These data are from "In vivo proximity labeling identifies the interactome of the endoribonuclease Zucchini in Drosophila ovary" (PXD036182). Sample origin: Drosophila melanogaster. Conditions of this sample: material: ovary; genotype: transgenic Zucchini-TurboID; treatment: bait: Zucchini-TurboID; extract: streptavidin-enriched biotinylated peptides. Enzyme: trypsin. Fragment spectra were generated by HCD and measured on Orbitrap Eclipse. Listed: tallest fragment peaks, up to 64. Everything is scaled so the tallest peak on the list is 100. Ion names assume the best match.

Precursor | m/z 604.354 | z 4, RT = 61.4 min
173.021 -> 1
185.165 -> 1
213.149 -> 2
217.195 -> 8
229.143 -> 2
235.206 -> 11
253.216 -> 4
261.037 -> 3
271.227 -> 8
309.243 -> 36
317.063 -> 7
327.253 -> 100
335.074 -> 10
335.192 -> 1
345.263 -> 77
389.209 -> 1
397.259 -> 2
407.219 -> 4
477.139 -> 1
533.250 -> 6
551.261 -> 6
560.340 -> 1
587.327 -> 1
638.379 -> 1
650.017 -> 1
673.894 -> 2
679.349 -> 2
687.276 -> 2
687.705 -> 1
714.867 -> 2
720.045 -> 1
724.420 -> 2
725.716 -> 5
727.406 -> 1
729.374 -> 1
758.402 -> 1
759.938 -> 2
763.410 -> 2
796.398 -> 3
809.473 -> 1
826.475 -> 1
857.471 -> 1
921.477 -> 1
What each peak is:
185.165 → a2
758.402 → b7
857.471 → b8
Sequences that fit:
#1 VITKDSNVVLVAMAGKC(cam)LALLAK (prob. 60%)
Observed mass: 2413.387 Da